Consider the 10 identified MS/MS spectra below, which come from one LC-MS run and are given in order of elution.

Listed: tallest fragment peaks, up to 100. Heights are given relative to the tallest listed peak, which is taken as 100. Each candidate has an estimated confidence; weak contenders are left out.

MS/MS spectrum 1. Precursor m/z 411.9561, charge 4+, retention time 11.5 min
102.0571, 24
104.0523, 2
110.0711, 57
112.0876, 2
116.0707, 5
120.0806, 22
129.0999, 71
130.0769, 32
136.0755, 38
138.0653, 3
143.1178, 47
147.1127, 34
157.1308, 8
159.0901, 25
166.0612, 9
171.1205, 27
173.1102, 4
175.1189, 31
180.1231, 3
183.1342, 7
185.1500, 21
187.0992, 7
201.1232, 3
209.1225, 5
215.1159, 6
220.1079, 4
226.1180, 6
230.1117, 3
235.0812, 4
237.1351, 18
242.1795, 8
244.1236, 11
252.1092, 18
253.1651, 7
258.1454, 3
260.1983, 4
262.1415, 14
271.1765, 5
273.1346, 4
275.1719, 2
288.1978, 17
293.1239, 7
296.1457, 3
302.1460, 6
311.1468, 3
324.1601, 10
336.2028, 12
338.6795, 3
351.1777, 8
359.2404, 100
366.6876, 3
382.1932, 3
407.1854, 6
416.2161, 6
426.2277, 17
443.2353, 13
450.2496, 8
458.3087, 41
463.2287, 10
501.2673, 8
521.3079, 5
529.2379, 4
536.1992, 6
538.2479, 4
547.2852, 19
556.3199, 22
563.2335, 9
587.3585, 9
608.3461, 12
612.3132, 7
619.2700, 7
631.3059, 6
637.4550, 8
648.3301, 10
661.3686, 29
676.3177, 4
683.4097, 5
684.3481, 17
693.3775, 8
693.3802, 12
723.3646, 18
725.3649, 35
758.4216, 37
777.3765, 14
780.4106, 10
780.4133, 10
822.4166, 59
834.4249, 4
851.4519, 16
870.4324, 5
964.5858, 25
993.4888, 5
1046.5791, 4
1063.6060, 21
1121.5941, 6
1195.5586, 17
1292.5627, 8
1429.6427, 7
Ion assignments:
110.0711 imm H
147.1127 y(1)
159.0901 imm W
547.2852 y(4)
684.3481 y(5)
1195.5586 y(9)
262.1415 y(2)
336.2028 b(3)
1292.5627 y(10)-NH3
450.2496 b(4)
1429.6427 y(11)-NH3
870.4324 y(6)
ID: VVHNPNNWHWVDK
Match confidence: 95%
Mods: none
Calculated mass: 1643.7957 Da
Backbone bonds with an ion: 7 of 12
Stretches of unproven order: V1-H3, P5-N7, W10-V11

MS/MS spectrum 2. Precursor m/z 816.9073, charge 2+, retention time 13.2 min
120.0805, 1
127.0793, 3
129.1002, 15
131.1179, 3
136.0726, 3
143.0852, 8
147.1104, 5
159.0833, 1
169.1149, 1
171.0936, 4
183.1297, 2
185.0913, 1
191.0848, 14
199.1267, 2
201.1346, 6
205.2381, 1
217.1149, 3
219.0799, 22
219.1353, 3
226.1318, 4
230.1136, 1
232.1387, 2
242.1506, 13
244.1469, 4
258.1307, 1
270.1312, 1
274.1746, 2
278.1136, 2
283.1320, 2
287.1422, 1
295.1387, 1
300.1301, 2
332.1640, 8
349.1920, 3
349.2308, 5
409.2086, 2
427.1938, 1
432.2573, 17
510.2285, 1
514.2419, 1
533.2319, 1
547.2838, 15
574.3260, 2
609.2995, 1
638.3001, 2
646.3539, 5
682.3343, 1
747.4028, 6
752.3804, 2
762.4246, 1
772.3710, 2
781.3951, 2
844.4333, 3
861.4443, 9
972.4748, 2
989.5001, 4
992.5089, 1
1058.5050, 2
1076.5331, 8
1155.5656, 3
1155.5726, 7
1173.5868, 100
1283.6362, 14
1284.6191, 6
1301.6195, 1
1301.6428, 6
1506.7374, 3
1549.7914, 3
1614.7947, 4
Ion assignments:
1173.5868 y(11)
219.0799 b(2)
432.2573 y(4)
547.2838 y(5)
1283.6362 y(12)-H2O
191.0848 a(2)
242.1506 internal-IQ
861.4443 y(8)
1076.5331 y(10)
332.1640 b(3)
1155.5726 y(11)-H2O
1284.6191 y(12)-NH3
747.4028 y(7)
1301.6428 y(12)
646.3539 y(6)
989.5001 y(9)
972.4748 y(9)-NH3
772.3710 b(7)
427.1938 internal-PSQN
185.0913 internal-PS
ID: SMIQPSQNTVN[Deamidated]GTVR
Match confidence: 99%
Mods: deamidation on N11
Calculated mass: 1631.7937 Da
Backbone bonds with an ion: 10 of 14
Stretches of unproven order: S1-M2, G12-R15

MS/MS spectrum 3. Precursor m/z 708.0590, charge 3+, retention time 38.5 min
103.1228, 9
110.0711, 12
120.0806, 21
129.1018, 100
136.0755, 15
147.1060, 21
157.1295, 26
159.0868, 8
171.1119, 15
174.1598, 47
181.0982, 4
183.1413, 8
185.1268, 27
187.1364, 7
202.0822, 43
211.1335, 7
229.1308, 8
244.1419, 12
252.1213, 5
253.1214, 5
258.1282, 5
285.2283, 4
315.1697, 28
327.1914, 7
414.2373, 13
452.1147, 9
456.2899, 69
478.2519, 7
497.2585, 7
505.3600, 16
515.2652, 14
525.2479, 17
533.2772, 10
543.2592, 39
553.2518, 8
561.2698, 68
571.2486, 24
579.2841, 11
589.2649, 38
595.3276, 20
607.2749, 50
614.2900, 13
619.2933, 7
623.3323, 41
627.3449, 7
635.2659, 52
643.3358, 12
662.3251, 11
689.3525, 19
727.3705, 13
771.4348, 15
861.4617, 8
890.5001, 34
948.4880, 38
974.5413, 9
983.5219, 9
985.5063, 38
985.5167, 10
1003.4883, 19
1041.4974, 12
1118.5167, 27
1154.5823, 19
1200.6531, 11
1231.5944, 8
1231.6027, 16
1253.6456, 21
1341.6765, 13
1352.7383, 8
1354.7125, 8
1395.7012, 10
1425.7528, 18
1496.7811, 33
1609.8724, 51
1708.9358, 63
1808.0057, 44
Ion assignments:
456.2899 y(4)
1708.9358 y(16)
1609.8724 y(15)
1808.0057 y(17)
202.0822 b(2)
1496.7811 y(14)
315.1697 b(3)
1253.6456 y(11)
1425.7528 y(13)
771.4348 y(7)
414.2373 b(4)
974.5413 b(19) 2+
983.5219 y(9)
1354.7125 y(12)
627.3449 y(11) 2+
ID: SNIVVIAATNRPN[Deamidated]SIDPALR
Match confidence: 90%
Alternative assignments: SNIVVIAATN[Deamidated]RPNSIDPALR - 5%
Mods: deamidation on N13
Calculated mass: 2121.1542 Da
Backbone bonds with an ion: 12 of 19
Stretches of unproven order: S1-N2, N10-R11, P12-N13, S14-D16, P17-L19

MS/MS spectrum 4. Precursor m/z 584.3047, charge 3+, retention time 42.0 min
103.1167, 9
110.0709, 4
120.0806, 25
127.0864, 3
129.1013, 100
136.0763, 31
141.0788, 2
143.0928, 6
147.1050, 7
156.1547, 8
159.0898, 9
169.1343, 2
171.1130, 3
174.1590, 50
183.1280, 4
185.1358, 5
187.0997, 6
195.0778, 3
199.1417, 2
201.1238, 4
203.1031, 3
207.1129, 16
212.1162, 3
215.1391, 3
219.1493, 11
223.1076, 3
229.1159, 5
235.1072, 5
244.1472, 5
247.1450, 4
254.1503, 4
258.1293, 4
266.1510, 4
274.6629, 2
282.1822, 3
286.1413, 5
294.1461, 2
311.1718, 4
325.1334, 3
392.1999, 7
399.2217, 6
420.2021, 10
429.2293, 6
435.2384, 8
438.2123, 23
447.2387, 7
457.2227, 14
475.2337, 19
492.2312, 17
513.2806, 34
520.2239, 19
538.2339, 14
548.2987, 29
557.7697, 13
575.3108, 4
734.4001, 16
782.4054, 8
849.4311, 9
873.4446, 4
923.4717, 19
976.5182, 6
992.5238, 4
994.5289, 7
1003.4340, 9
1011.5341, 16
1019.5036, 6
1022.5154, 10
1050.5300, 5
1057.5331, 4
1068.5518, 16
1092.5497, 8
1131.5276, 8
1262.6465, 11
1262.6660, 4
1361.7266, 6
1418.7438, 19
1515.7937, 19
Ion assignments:
136.0763 imm Y
1515.7937 y(13)
1418.7438 y(12)
207.1129 a(2)
734.4001 y(5)
1262.6465 y(10)
849.4311 y(6)
159.0898 imm W
1092.5497 y(8)
1361.7266 y(11)
235.1072 b(2)
266.1510 y(4)-NH3 2+
274.6629 y(4) 2+
ID: YAPGVGIDKDWPLYR as its M+1 isotope
Match confidence: 99%
Mods: none
Calculated mass: 1748.8886 Da
Backbone bonds with an ion: 8 of 14
Stretches of unproven order: Y1-A2, G6-I7, D8-K9, P12-R15

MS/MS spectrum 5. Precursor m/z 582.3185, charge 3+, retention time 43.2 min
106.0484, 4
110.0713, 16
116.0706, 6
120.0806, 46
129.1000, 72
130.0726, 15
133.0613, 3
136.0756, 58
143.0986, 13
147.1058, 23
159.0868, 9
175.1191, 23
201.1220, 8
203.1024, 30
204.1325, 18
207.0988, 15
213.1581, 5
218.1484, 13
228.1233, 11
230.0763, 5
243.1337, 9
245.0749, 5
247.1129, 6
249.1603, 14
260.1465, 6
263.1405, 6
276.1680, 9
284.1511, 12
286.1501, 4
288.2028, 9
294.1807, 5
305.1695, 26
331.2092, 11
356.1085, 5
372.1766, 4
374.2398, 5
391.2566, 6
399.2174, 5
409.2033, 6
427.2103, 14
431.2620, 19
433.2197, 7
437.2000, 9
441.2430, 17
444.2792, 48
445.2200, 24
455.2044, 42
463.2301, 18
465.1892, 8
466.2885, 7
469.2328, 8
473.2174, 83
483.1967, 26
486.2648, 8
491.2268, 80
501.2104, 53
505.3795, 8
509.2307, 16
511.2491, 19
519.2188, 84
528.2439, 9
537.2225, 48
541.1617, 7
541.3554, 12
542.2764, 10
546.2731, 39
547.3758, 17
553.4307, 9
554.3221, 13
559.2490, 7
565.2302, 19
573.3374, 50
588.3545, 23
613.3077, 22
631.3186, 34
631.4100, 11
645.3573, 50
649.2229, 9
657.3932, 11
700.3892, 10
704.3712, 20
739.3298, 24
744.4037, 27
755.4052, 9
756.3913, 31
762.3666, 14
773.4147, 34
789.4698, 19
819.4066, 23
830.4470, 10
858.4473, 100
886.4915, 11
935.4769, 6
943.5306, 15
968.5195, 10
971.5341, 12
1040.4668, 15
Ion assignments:
858.4473 b(7)
645.3573 y(7)
120.0806 imm F
631.3186 b(5)
773.4147 y(8)
756.3913 y(8)-NH3
744.4037 b(6)
613.3077 b(5)-H2O
431.2620 y(5)
204.1325 y(2)
943.5306 a(8)
971.5341 b(8)
886.4915 y(9)
830.4470 a(7)
755.4052 y(8)-H2O
486.2648 b(8) 2+
433.2197 b(3)
374.2398 y(4)
230.0763 internal-DGG
286.1501 b(2)
ID: ERFPTLNIQVDGGLGK as its M+1 isotope
Match confidence: 99%
Mods: none
Calculated mass: 1742.9315 Da
Backbone bonds with an ion: 10 of 15
Stretches of unproven order: E1-R2, P4-T5, V10-D11, G13-L14, G15-K16

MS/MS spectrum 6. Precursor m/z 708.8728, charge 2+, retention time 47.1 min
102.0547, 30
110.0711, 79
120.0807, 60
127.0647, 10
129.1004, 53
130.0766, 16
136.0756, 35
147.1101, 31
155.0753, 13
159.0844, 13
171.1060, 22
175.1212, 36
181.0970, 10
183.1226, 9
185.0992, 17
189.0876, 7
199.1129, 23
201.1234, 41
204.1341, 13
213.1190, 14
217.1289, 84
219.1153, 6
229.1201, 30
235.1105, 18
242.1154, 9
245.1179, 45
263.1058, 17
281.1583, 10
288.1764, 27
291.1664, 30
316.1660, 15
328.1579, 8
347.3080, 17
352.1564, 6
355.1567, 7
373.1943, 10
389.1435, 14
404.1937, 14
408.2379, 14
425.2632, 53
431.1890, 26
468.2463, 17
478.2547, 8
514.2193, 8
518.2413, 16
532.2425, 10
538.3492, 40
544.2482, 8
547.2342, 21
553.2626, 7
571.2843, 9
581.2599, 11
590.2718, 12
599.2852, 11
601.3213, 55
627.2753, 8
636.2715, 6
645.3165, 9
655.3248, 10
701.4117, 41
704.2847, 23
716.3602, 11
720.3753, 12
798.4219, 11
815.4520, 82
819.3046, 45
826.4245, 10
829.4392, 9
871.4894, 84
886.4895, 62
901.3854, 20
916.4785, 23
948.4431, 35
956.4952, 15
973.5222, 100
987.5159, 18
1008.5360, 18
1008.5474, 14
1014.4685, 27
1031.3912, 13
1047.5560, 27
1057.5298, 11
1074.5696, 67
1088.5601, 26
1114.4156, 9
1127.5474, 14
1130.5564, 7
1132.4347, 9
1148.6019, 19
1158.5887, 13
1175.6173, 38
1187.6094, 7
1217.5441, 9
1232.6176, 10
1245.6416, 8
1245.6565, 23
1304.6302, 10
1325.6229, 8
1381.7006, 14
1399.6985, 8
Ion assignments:
601.3213 y(5)
201.1234 a(2)
175.1212 y(1)
229.1201 b(2)
102.0547 imm E
1088.5601 y(10)
916.4785 y(8)
987.5159 y(9)
716.3602 y(6)
829.4392 y(7)
1187.6094 y(11)
ID: DIVTASLDPESLR as its M+1 isotope
Match confidence: 90%
Mods: none
Calculated mass: 1414.7304 Da
Backbone bonds with an ion: 8 of 12
Stretches of unproven order: D1-I2, P9-L12

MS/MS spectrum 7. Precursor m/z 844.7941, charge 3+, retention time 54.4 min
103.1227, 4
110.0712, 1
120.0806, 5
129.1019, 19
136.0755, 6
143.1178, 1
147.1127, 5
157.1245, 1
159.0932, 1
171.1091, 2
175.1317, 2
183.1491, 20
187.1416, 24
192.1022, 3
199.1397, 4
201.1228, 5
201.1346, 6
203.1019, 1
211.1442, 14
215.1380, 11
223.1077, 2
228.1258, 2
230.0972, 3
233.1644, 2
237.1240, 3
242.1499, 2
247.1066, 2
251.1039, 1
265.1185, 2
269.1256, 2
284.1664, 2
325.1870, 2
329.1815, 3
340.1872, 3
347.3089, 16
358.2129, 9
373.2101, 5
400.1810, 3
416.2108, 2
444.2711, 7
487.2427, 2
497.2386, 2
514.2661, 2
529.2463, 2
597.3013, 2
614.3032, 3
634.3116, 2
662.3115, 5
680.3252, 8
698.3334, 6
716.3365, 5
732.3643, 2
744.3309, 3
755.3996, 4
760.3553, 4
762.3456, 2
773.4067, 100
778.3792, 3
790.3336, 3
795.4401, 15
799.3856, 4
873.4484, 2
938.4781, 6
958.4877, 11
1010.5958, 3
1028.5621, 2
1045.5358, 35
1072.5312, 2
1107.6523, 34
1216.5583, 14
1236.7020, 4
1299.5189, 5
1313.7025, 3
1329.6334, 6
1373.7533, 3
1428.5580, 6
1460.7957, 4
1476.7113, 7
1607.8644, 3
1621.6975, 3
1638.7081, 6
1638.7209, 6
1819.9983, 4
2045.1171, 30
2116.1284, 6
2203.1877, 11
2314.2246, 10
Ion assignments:
1107.6523 y(10)
2045.1171 y(18)
795.4401 y(14)-H2O 2+
2203.1877 y(20)
2314.2246 y(21)-NH3
2116.1284 y(19)
120.0806 imm F
201.1228 b(2)
1460.7957 y(13)
1819.9983 y(16)
1236.7020 y(11)
1607.8644 y(14)
329.1815 b(3)
340.1872 internal-PLE
1373.7533 y(12)
1010.5958 y(9)
325.1870 internal-PQV
487.2427 b(5)
416.2108 b(4)
110.0712 imm H
ID: SIQSAPQVLFSHEPPLEIQGVVR as its M+1 isotope
Match confidence: 99%
Mods: none
Calculated mass: 2530.3544 Da
Backbone bonds with an ion: 11 of 22
Stretches of unproven order: S1-I2, P6-Q7, V8-L9, P15-R23

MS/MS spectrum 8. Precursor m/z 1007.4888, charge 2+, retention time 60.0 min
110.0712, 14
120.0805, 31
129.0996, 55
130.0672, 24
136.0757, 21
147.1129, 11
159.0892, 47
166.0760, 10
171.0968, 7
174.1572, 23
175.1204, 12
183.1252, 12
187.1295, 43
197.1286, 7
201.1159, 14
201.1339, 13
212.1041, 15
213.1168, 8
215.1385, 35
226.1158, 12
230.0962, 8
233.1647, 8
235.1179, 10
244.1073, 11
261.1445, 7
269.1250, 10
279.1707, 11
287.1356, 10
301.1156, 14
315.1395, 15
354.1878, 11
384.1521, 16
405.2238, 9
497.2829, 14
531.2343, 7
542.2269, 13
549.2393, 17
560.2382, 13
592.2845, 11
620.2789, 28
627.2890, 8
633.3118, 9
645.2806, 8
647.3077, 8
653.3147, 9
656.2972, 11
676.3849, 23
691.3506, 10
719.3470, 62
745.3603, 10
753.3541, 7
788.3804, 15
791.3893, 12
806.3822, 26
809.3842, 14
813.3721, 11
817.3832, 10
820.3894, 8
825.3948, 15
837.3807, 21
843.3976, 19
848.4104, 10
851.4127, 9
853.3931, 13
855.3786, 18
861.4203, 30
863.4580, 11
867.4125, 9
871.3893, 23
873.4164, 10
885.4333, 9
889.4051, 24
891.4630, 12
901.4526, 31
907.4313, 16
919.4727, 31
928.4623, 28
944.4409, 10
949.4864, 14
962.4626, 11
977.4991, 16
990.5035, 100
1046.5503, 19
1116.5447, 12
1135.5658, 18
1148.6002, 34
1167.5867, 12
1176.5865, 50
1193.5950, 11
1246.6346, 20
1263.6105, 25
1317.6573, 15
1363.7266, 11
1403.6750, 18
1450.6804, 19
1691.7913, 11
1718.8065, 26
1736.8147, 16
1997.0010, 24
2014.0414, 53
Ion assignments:
990.5035 b(10)
719.3470 b(7)
1176.5865 b(11)
159.0892 imm W
919.4727 b(9)
901.4526 b(9)-H2O
120.0805 imm F
620.2789 b(6)
806.3822 b(8)
1263.6105 b(12)
549.2393 b(5)
788.3804 b(8)-H2O
110.0712 imm H
301.1156 internal-DGQ
592.2845 a(6)
279.1707 y(2)
691.3506 a(7)
287.1356 a(3)
405.2238 internal-PHAV
820.3894 y(8)-H2O
531.2343 b(5)-H2O
ID: AQDPHAVSLAWSADGQTLF
Match confidence: 99%
Mods: none
Calculated mass: 2012.9592 Da
Backbone bonds with an ion: 9 of 18
Stretches of unproven order: A1-H5, A13-T17, L18-F19

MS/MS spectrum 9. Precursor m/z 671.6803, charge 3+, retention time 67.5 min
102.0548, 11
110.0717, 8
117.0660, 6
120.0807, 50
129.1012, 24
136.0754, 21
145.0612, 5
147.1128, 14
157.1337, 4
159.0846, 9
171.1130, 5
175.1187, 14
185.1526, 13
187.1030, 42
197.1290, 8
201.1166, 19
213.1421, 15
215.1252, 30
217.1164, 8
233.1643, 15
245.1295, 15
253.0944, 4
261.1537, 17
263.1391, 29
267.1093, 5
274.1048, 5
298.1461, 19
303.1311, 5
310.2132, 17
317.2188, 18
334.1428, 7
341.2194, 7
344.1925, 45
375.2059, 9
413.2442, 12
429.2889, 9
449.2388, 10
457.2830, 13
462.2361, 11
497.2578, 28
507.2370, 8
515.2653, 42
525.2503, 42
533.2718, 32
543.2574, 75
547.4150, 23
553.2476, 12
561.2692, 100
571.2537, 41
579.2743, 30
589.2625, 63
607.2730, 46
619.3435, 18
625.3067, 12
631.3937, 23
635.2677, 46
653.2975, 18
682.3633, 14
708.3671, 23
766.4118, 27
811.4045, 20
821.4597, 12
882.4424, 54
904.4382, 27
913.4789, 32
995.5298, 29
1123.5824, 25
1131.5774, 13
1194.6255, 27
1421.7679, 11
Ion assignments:
882.4424 y(7)
120.0807 imm F
995.5298 y(8)
1194.6255 y(10)
1123.5824 y(9)
811.4045 y(6)
682.3633 y(5)
175.1187 y(1)
102.0548 imm E
1421.7679 y(12)
110.0717 imm H
117.0660 a(2)
145.0612 b(2)
ID: GSGEFLNLAQIAEELQHR as its M+1 isotope
Match confidence: 98%
Mods: none
Calculated mass: 2011.0123 Da
Backbone bonds with an ion: 9 of 17
Stretches of unproven order: G1-S2, G3-L6, N7-L8, E14-H17

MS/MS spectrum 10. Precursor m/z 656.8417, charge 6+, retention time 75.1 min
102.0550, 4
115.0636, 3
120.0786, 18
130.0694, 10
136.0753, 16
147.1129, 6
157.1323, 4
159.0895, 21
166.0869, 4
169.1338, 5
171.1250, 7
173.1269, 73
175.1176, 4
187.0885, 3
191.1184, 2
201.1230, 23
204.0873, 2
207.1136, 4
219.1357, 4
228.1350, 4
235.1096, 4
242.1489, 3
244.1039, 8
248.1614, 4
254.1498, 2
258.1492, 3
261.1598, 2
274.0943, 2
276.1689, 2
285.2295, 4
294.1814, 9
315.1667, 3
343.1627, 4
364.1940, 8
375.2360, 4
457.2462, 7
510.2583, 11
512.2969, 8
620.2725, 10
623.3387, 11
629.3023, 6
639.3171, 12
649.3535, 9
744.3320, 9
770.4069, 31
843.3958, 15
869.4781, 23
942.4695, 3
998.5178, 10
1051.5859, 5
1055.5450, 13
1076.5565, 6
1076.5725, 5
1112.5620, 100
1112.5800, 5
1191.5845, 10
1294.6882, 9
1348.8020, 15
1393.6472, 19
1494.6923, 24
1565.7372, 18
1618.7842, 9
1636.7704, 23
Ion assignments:
159.0895 imm W
136.0753 imm Y
843.3958 b(7)
1191.5845 y(10)
744.3320 b(6)
649.3535 y(5)
512.2969 y(4)
1076.5565 y(9)
1112.5800 b(10)
228.1350 b(2)
343.1627 b(3)
102.0550 imm E
175.1176 y(1)
375.2360 y(3)
942.4695 b(8)
315.1667 a(3)
ID: VQDWTNVVVAYEPVWAIGTGLAATAEDAQDIHHSIR as its M+3 isotope
Match confidence: 90%
Mods: none
Calculated mass: 3931.9493 Da
Backbone bonds with an ion: 12 of 35
Stretches of unproven order: V1-Q2, W4-N6, V9-A10, Y11-E26, A28-I31, S34-I35

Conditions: The digestion used trypsin.